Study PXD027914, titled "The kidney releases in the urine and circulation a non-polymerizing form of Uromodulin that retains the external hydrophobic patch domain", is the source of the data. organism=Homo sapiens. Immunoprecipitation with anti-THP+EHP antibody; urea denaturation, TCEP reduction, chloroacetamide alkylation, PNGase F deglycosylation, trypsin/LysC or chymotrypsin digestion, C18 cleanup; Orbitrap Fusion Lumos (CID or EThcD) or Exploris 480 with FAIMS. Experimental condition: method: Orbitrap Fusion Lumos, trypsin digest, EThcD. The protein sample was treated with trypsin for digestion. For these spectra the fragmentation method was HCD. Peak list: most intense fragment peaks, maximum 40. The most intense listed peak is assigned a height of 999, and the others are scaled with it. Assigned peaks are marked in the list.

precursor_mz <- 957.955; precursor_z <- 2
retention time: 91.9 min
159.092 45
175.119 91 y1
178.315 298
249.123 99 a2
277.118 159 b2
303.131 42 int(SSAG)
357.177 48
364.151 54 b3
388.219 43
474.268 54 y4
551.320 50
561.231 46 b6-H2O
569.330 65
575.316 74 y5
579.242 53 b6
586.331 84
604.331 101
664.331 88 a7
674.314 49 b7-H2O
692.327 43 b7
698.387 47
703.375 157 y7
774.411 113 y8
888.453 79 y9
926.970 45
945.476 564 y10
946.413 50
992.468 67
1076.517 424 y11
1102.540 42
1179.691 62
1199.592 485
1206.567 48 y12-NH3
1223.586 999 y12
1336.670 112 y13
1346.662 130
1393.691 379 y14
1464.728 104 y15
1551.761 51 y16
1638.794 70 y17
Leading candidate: FESSAGIFMGNAGATGLER (0.99)
Modified residues: none
Explained intensity: 70%
Backbone bonds with an ion: 14 of 18
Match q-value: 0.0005
Specificity: one end was not made by the enzyme
Stretches of unproven order: F1-E2, G13-A14, G16-E18